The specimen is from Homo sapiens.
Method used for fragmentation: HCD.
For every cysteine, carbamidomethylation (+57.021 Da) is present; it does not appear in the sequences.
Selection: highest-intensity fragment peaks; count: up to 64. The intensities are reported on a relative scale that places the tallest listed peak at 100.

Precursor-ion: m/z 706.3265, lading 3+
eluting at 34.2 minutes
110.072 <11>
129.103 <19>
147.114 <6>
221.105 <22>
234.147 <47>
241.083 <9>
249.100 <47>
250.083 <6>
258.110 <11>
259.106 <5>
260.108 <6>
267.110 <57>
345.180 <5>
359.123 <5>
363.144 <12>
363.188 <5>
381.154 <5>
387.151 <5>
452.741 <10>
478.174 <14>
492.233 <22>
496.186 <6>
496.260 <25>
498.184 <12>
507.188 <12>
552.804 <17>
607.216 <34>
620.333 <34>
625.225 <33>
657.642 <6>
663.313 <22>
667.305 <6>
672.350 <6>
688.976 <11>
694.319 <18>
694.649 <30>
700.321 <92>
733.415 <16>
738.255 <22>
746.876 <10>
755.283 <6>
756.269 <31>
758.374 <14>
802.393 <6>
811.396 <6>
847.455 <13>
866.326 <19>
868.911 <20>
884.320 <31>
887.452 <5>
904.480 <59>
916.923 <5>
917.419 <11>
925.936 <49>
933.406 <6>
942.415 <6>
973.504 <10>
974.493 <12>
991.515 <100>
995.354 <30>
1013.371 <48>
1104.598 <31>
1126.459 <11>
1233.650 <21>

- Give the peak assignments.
  y1+ +K = 147.114 | y2+ +S = 234.147 | y3+ +E = 363.188 | y4+ +E = 492.233 | y5+ +K = 620.333 | y6+ +I = 733.415 | y7+ +N = 847.455 | y8+ +G = 904.480 | y8++ = 452.741 | y9+ +S = 991.515 | y9++ = 496.260 | y10+ +L = 1104.598 | y10++ = 552.804 | y11+ +E = 1233.650 | y13++ +MQ = 746.876 | y14++ +E = 811.396 | y15++ +D = 868.911 | y16++ +N = 925.936 | y17+++ +H = 663.313 | b2+ +Q[Deamidated]H = 267.110 | b3+ +N = 381.154 | b4+ +D = 496.186 | b5+ +E = 625.225 | b6+ +M = 756.269 | b7+ +Q = 884.320 | b8+ +E = 1013.371 | b8++ = 507.188 | b9+ +L = 1126.459 | b16++ = 942.415 | y1-H2O+ = 129.103 | y3-H2O+ = 345.180 | y8-NH3+ = 887.452 | y9-H2O+ = 973.504 | y9-NH3+ = 974.493 | y12-H2O++ = 672.350 | y14-H2O++ = 802.393 | y16-H2O++ = 916.923 | y16-NH3++ = 917.419 | b2-H2O+ = 249.100 | b2-NH3+ = 250.083 | b3-H2O+ = 363.144 | b4-H2O+ = 478.174 | b5-H2O+ = 607.216 | b6-H2O+ = 738.255 | b7-H2O+ = 866.326 | b8-H2O+ = 995.354 | b8-H2O++ = 498.184 | b16-H2O++ = 933.406 | p-H2O+++ = 700.321 | QE internal = 258.110 | SGN internal = 259.106 | MQ internal = 260.108 | NDE internal = 359.123 | H immonium = 110.072

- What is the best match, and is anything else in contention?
  Q[Deamidated]HNDEMQELSGNIKEESK, confident, 99%